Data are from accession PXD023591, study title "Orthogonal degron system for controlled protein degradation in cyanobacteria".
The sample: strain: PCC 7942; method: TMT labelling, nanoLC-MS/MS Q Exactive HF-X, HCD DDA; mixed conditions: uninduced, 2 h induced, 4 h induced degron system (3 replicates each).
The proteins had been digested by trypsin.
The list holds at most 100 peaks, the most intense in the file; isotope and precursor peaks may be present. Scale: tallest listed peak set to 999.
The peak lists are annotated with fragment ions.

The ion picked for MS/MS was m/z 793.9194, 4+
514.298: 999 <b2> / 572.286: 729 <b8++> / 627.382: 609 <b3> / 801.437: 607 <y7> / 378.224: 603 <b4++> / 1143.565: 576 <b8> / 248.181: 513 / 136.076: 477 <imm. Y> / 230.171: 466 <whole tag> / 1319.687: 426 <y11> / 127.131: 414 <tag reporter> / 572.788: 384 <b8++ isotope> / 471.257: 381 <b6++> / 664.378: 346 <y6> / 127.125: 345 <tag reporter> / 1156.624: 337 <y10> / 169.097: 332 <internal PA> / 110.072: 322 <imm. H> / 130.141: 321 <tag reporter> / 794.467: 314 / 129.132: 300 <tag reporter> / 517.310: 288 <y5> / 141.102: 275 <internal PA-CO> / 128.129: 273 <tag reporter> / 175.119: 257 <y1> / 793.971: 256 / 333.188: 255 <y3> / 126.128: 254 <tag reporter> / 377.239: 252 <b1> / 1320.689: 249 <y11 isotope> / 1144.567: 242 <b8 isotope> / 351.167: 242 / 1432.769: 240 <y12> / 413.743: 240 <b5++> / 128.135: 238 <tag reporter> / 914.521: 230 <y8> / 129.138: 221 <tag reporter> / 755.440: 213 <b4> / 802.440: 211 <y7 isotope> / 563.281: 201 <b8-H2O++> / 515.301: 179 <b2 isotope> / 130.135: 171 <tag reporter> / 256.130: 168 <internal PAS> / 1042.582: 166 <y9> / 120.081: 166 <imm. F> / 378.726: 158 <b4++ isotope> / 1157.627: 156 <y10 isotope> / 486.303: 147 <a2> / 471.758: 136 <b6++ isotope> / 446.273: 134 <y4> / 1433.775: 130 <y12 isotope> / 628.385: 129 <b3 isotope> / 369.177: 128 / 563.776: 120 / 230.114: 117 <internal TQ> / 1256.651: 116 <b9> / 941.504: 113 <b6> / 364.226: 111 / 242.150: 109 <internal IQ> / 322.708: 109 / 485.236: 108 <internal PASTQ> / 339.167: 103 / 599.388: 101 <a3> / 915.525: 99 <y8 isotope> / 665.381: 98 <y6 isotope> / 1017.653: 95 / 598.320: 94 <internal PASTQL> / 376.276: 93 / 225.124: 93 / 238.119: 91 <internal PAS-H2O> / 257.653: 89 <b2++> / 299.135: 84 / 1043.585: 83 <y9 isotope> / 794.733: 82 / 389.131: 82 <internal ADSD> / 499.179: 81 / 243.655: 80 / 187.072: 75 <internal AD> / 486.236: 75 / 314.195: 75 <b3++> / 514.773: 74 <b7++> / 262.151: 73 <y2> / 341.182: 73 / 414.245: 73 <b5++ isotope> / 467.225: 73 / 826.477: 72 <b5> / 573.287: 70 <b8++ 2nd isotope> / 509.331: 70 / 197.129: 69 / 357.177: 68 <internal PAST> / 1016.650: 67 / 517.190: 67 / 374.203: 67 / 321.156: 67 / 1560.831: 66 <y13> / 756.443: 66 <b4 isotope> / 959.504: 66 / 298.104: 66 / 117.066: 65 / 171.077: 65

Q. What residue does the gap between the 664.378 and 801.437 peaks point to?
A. Observed 137.059, residue mass 137.059, matched to histidine (H).

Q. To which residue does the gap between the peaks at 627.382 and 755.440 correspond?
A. The step is 128.058; glutamine (Q) has residue mass 128.059 and matches it.

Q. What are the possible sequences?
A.
1) (+229.16)-FHIQADSDIPASTQLYNQIHFAIASR: 0.99

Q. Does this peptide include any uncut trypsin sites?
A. No site was missed.